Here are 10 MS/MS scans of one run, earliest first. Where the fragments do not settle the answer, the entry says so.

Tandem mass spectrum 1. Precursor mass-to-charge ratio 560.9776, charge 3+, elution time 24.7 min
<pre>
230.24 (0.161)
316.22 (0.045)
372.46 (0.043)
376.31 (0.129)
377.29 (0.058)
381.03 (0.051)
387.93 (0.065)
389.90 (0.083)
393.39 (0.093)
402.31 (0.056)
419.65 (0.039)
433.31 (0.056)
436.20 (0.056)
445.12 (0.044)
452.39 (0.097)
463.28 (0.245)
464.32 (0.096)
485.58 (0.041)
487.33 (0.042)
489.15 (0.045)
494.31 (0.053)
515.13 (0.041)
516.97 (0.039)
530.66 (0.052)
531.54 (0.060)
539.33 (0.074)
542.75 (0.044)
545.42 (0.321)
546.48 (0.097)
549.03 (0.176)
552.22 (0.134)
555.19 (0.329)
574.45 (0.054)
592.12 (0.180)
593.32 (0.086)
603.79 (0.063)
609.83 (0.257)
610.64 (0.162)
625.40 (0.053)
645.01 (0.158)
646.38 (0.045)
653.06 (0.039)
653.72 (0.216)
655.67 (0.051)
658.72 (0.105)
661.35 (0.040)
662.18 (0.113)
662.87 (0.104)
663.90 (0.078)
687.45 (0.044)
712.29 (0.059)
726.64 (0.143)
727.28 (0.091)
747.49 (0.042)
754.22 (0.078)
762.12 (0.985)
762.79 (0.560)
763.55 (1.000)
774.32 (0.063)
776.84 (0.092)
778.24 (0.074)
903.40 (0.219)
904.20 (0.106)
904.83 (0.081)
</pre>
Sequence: no reliable match
Precursor neutral mass: 1679.911 Da

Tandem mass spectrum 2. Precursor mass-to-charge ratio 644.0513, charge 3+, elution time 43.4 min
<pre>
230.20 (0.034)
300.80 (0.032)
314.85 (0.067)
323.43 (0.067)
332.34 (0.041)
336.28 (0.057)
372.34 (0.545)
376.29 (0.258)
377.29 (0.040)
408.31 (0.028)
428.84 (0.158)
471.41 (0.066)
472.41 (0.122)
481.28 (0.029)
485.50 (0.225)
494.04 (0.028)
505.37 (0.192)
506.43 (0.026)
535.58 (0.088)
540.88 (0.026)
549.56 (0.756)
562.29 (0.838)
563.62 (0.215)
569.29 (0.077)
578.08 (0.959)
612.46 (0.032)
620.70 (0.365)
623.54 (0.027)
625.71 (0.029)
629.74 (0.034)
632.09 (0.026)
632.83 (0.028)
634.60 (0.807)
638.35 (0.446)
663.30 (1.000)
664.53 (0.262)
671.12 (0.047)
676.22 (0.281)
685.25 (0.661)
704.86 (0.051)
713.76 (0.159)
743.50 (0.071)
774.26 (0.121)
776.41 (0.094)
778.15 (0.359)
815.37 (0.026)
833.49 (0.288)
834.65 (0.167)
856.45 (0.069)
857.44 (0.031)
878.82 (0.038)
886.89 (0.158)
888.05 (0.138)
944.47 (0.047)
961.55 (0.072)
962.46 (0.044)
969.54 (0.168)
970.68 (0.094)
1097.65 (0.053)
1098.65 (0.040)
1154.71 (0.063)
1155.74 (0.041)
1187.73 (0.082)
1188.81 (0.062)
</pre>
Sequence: no peptide assigned
Precursor neutral mass: 1929.132 Da

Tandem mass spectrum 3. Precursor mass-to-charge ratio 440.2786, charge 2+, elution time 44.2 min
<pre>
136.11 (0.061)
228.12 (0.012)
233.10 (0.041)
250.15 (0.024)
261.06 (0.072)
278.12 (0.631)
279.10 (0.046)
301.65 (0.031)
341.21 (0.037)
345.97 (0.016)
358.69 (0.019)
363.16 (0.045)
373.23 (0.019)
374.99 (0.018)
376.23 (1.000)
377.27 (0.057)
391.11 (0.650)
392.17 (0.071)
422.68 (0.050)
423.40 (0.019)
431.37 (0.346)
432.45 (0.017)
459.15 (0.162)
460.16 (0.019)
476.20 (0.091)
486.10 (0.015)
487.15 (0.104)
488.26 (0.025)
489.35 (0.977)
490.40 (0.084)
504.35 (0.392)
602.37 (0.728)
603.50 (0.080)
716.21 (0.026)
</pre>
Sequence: unidentified
Precursor neutral mass: 878.543 Da

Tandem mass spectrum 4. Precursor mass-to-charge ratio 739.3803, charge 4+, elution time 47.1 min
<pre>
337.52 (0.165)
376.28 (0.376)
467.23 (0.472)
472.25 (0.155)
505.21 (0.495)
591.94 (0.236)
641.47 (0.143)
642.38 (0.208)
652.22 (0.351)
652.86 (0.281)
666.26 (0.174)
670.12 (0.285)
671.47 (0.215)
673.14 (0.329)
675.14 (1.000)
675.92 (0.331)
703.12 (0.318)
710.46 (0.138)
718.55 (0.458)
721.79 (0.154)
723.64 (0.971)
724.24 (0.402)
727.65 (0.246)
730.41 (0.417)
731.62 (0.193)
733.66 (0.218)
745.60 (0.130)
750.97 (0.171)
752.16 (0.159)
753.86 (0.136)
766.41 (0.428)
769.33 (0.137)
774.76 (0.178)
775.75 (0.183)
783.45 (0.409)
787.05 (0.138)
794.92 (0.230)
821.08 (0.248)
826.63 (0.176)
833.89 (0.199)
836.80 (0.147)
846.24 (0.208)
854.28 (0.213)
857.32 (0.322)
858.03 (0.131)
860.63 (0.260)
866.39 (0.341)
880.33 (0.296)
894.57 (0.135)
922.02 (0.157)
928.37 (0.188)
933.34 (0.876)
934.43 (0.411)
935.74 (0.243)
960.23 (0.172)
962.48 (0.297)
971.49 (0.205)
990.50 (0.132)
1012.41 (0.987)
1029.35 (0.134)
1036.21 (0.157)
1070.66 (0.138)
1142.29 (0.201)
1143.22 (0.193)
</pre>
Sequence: no confident match
Precursor neutral mass: 2953.492 Da

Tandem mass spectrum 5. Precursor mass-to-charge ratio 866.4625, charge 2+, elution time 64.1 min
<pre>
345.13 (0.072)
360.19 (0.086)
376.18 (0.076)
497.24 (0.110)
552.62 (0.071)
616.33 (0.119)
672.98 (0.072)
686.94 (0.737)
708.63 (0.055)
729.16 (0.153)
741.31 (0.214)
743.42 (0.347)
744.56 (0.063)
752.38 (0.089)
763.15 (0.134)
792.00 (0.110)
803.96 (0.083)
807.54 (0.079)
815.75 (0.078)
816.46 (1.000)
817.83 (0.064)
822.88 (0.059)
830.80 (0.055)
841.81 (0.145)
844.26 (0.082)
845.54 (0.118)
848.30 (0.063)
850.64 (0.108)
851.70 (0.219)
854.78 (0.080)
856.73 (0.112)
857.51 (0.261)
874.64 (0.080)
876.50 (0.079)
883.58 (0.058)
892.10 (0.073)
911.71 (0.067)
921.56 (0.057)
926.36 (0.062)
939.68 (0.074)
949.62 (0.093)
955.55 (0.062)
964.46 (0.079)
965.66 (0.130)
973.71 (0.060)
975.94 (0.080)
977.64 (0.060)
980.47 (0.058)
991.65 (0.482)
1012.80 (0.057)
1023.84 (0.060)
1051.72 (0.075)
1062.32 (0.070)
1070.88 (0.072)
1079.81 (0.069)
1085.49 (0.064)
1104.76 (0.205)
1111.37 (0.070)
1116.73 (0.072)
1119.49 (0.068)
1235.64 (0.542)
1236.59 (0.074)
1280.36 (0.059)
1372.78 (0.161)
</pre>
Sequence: no peptide assigned
Precursor neutral mass: 1730.910 Da

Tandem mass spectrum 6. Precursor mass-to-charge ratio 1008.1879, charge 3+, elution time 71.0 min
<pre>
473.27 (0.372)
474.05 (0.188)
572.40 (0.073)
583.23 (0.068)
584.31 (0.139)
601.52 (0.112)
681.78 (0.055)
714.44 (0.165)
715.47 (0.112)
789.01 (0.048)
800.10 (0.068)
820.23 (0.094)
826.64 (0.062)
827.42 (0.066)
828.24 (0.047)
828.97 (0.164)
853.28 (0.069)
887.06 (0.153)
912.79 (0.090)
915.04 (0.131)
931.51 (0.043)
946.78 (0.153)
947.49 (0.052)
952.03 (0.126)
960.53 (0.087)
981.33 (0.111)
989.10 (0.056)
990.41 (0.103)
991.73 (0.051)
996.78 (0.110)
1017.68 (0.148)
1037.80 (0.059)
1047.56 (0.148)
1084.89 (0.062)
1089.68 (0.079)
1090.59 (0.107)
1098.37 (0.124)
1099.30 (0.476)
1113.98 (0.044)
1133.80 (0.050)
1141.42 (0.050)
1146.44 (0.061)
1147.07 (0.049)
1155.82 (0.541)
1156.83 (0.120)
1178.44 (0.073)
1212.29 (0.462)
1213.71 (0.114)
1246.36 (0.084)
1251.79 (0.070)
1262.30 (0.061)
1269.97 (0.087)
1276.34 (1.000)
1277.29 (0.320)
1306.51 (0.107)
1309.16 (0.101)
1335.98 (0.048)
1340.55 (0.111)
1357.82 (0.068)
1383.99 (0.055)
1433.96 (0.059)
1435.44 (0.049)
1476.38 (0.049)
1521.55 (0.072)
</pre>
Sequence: (tmt)-DSVTSPDMDEITHDFLYILQPK(tmt) (prob. 98%)
Mods: a TMT 6/10/11-plex tag on the N-terminus and a TMT 6/10/11-plex tag on K22 | Bonds covered: 11 of 21 | Source protein: Isoform 6 of GTPase-activating protein and VPS9 domain-containing protein 1 (GAPVD1, Q14C86-6) | Residues: 797-818 | Precursor neutral mass: 3021.542 Da | Order not shown by the fragments: D1-V3, T4-D7, D9-E10, I11-D14, P21-K22
Interpreted peaks:
473.27,y2
601.52,y3
714.44,y4
827.42,y5
990.41,y6
981.33,y14(2+)
1246.36,y19(2+)
931.51,b7
1306.51,b10
887.06,b14(2+)
960.53,b15(2+)
1098.37,b17(2+)
584.31,y3-17

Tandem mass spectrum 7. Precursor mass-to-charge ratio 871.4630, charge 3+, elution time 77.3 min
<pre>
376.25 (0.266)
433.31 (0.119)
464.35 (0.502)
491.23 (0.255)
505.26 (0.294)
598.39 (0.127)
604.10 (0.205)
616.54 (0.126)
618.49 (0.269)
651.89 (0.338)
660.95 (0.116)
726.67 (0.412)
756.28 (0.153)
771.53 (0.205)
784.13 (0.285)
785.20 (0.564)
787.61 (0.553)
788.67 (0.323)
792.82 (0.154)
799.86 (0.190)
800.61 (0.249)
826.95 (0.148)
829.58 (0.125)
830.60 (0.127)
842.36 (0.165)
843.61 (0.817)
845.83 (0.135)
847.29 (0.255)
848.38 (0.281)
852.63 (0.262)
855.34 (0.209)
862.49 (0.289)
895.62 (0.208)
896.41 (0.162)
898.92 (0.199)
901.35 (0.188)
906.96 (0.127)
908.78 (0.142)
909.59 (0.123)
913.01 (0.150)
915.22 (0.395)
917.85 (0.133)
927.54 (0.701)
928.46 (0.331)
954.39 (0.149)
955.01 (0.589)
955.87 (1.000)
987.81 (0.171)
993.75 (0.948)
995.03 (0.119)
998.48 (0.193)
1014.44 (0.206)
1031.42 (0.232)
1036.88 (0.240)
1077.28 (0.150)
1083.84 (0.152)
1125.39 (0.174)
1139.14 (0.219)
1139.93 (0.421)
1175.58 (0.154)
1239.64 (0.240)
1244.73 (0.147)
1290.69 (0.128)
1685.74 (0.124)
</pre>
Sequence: (tmt)-ELSDLLDFSAMFSPPVNSGK(tmt) (prob. 90%)
Mods: a TMT 6/10/11-plex tag on the N-terminus and a TMT 6/10/11-plex tag on K20 | Bonds covered: 8 of 19 | Source protein: Transcription factor 12 (TCF12, Q99081) | Residues: 16-35 | Precursor neutral mass: 2611.367 Da | Order not shown by the fragments: E1-L5, L6-A10, P15-S18
Interpreted peaks:
376.25,y1
433.31,y2
830.60,y6
927.54,y7
464.35,y7(2+)
1014.44,y8
787.61,b5
660.95,b10(2+)
726.67,b11(2+)
1685.74,b13
843.61,b13(2+)
651.89,b10-18(2+)
799.86,b12(2+) or y13(2+)
788.67,b5 isotope
928.46,y7 isotope

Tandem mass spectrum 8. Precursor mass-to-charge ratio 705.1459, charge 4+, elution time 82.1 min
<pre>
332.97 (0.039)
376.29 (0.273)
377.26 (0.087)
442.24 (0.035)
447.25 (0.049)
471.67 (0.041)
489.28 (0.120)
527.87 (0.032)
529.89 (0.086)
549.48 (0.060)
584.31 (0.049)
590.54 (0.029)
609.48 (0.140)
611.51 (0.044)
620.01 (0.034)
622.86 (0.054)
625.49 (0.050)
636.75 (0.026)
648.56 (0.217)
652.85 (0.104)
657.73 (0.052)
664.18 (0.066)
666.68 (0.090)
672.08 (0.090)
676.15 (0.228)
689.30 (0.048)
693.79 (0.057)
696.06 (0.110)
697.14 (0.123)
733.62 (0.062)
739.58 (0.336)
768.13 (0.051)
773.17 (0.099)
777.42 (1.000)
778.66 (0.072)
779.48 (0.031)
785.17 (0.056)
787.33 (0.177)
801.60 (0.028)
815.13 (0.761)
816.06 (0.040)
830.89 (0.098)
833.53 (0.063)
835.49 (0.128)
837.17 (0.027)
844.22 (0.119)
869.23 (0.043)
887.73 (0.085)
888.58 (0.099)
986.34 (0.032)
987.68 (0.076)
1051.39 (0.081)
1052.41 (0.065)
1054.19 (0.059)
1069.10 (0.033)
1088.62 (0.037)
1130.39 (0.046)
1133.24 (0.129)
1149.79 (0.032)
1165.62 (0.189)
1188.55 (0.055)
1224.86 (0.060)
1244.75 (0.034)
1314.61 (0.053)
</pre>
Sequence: no reliable match
Precursor neutral mass: 2816.554 Da

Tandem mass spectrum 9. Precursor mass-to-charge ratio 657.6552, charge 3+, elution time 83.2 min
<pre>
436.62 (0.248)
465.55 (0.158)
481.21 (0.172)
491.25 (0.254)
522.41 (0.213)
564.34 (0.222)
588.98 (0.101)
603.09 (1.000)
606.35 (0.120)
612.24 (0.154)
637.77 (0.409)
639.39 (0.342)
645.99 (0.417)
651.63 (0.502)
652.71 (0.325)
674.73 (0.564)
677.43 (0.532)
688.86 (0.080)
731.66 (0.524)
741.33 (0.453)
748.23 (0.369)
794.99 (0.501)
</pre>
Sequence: not identified
Precursor neutral mass: 1969.944 Da

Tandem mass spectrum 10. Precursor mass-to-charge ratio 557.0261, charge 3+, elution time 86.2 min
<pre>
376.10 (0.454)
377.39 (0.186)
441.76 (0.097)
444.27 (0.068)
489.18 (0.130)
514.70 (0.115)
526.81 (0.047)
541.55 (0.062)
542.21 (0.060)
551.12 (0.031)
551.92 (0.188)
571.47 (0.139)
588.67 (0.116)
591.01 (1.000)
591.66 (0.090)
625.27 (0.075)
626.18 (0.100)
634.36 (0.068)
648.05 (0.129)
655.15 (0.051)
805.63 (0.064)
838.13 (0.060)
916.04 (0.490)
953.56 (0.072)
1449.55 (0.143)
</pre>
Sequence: none found
Precursor neutral mass: 1668.056 Da

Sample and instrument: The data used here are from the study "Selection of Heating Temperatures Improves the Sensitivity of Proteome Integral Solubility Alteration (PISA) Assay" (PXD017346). Taxon: Homo sapiens. The study evaluates how the choice of heating temperatures affects the sensitivity of the proteome integral solubility alteration (PISA) thermal shift assay. Human cell line lysate was treated with a ligand (here 10 mM NAD) or control, heated at selected temperatures (52 and 54 °C), and the soluble fractions were compared by TMT-based quantitative proteomics. Conditions of this sample: material: cell line lysate. Enzyme used for proteolysis: trypsin. Data were collected with CID fragmentation on Orbitrap Fusion. The fragment scans are low resolution (about ±0.5 m/z).